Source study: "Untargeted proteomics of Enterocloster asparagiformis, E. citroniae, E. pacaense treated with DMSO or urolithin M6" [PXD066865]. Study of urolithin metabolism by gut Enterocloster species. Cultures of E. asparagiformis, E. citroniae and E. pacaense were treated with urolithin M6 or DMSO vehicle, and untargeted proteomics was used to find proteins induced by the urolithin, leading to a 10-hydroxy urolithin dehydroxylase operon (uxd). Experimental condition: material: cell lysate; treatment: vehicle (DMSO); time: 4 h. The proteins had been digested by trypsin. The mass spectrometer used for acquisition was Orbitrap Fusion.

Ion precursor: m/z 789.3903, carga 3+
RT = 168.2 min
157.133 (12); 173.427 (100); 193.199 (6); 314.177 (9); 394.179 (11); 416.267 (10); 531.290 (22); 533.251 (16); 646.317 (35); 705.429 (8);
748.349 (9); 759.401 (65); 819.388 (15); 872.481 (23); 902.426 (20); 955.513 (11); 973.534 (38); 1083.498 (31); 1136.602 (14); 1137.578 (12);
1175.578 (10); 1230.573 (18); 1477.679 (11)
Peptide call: KFEDADITYFYTLIDDAVAR
ID confidence: strong
Other candidates: none
Modified residues: none; Chemical formula: C109H160N24O35; Calculated monoisotopic mass: 2365.1478 Da; Error: +0.5 ppm; Explained intensity: 65%; Bond coverage: 9 of 19; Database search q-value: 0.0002; Protein match: Isocitrate dehydrogenase [NADP] (GPL26_19350, A0AA41K849); Residues whose order the peaks leave open: K1-I7, T8-Y9, A17-R20
Interpreted peaks: y7 = 759.401; y9 = 973.534; y6 = 646.317; b9 = 1083.498; y8 = 872.481; y5 = 531.290; b8-H2O = 902.426; b10 = 1230.573; b9-H2O^2 = 533.251; b7 = 819.388; y10 = 1136.602; b12-NH3 = 1477.679; y9-H2O = 955.513; y4 = 416.267